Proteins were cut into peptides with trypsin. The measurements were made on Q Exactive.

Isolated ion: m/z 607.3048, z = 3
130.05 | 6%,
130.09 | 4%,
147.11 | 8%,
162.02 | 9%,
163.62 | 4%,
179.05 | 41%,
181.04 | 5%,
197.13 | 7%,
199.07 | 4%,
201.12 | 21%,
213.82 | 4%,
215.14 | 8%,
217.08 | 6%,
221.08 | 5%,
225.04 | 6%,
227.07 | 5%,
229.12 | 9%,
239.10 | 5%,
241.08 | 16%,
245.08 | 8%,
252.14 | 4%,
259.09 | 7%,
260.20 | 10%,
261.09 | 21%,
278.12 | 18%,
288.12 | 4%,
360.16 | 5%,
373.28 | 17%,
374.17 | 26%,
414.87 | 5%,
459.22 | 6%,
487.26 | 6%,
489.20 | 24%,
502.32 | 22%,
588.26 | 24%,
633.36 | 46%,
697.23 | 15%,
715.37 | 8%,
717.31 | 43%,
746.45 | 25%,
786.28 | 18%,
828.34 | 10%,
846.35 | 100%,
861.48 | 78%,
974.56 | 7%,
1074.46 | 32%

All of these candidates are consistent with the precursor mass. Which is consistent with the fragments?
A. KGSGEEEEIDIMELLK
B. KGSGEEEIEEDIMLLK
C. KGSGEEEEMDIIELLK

Answer A: KGSGEEEEIDIMELLK. Looking at matched b and y ions, we get 13 for A, 7 for B and 10 for C.

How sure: 0.99
Explained peaks: 130.09 [y1-NH3]; 147.11 [y1]; 201.12 [int ID-CO]; 229.12 [int ID]; 241.08 [int EE-H2O]; 259.09 [int EE]; 260.20 [y2]; 261.09 [int ME]; 360.16 [int DIM]; 373.28 [y3]; 374.17 [int IME]; 459.22 [b5]; 487.26 [int IMEL]; 489.20 [int DIME]; 502.32 [y4]; 588.26 [b6]; 633.36 [y5]; 717.31 [b7]; 746.45 [y6]; 828.34 [b8-H2O]; 846.35 [b8]; 861.48 [y7]; 974.56 [y8]; 1074.46 [b10]